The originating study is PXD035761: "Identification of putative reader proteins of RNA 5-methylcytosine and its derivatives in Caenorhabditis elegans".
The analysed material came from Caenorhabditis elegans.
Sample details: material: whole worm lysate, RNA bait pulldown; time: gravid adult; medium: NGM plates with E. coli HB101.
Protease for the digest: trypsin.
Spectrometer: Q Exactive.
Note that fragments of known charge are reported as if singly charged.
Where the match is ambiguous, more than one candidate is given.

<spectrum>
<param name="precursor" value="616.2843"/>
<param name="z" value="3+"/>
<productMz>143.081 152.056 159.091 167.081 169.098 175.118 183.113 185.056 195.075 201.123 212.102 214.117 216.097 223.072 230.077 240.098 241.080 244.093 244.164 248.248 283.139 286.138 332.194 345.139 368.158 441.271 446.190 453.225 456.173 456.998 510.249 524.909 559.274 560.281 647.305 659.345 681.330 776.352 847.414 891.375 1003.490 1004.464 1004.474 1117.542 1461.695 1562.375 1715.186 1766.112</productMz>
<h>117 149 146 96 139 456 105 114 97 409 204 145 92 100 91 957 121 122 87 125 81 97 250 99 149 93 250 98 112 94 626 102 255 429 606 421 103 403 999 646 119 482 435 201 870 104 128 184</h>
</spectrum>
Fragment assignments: {"y1": 175.118, "int TN": 216.097, "b2-H2O": 240.098, "b2-NH3": 241.080, "int NE": 244.093, "int TNE": 345.139, "b3-H2O": 368.158, "y7²⁺": 446.190, "y3": 453.225, "y4": 510.249, "y9²⁺": 559.274, "y5": 647.305, "y6": 776.352, "y7": 891.375, "y8": 1004.464, "y9": 1117.542}
Best candidate: EQQTNELLDEHGFMR 99%
Mods: none
Formula: C77H119N23O28S
Monoisotopic mass: 1845.8316 Da
Bonds covered: 8 of 14
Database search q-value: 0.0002
Protein: Acyl-CoA synthetase 7 (acs-7, Q17577)
Taxon: Caenorhabditis elegans